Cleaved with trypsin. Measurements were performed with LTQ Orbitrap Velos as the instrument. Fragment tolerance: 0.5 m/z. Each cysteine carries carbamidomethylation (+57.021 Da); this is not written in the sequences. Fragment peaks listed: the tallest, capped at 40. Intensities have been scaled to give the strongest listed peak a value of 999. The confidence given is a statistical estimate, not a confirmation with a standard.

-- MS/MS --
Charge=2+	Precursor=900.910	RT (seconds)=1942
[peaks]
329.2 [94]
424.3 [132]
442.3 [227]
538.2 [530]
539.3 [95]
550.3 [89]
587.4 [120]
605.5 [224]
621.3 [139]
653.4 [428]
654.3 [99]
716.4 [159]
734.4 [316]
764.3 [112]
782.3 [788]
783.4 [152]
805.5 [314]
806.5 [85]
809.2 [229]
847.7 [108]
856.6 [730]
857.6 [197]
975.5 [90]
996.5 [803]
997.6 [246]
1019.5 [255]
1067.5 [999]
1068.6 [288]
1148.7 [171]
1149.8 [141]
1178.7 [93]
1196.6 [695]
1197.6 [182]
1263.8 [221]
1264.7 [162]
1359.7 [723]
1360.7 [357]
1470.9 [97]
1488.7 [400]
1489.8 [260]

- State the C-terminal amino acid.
  The residue is lysine (K).

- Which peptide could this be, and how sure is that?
  1. LAKEYEATLEDCCAK, probability 99%

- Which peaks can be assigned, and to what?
  424.3 b4-H2O | 442.3 b4 | 538.2 y4 | 539.3 y4+i | 587.4 b5-H2O | 605.5 b5 | 653.4 y5 | 654.3 y5+i | 716.4 b6-H2O | 734.4 b6 | 764.3 y6-H2O | 782.3 y6 | 783.4 y6+i | 805.5 b7 | 806.5 b7+i | 809.2 y13^2 | 996.5 y8 | 997.6 y8+i | 1019.5 b9 | 1067.5 y9 | 1068.6 y9+i | 1148.7 b10 | 1149.8 b10+i | 1178.7 y10-H2O | 1196.6 y10 | 1197.6 y10+i | 1263.8 b11 | 1264.7 b11+i | 1359.7 y11 | 1360.7 y11+i | 1488.7 y12 | 1489.8 y12+i